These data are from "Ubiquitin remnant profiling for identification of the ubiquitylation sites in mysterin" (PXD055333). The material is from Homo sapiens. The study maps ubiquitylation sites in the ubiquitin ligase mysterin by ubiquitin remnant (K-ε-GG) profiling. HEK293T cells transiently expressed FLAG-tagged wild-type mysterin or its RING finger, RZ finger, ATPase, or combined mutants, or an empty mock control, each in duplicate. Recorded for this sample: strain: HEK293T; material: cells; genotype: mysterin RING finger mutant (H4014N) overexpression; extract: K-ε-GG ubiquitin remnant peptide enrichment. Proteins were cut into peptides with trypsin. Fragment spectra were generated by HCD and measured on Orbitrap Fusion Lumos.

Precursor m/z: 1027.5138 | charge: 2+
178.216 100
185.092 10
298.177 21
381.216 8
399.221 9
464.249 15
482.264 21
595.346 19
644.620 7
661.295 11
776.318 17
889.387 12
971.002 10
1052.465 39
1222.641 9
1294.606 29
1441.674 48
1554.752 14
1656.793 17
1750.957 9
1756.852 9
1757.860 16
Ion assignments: [(661.295, "y5"), (776.318, "y6"), (1052.465, "y8"), (1294.606, "y9"), (1441.674, "y10"), (1554.752, "y11"), (1756.852, "y13"), (185.092, "b2"), (298.177, "b3"), (399.221, "b4"), (381.216, "b4-H2O"), (482.264, "b5-H2O"), (595.346, "b6-H2O"), (1757.860, "y13 isotope")]
Peptide: (+42.01)-AALTTLFK(+114.04)YIDENQDR
Probability: 0.99
Also possible: none
Modified residues: acetylation on the N-terminus and a diglycine remnant of ubiquitin on K8; Mass error: +0.7 ppm; Explained intensity: 60%; Backbone bonds with an ion: 9 of 15; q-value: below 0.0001; Precursor neutral mass: 2053.013 Da; Residues whose order the peaks leave open: A1-A2, Y9-I10, E12-R16